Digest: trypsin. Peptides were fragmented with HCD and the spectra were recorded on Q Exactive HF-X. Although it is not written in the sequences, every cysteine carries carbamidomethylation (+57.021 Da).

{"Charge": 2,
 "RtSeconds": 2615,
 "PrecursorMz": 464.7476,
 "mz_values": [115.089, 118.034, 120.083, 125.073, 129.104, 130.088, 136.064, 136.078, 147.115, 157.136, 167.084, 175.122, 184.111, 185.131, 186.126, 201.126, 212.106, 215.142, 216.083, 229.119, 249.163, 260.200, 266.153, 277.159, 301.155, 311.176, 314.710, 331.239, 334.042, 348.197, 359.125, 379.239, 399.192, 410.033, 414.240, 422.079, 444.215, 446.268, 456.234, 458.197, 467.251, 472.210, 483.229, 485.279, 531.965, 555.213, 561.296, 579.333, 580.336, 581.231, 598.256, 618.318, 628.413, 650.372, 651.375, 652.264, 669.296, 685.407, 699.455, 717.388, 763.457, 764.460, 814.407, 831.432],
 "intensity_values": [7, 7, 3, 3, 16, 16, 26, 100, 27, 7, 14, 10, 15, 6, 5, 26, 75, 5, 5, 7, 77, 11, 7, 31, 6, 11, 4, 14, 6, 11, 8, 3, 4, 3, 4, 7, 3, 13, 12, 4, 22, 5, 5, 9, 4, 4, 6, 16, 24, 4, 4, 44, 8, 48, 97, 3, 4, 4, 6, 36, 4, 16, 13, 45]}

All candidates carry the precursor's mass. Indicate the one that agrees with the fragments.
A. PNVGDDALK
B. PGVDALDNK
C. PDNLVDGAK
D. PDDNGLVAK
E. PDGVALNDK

Answer: A

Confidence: 99%
Assignments: y1-H2O (129.104), y1-NH3 (130.088), y1 (147.115), a2 (184.111), b2 (212.106), y2 (260.200), b3 (311.176), y3 (331.239), internal-GDDA (359.125), y4 (446.268), p-NH3++ (456.234), b5 (483.229), y5 (561.296), b6-NH3 (581.231), b6 (598.256), y6 (618.318), b7-NH3 (652.264), b7 (669.296), y7 (717.388), y8-NH3 (814.407), y8 (831.432)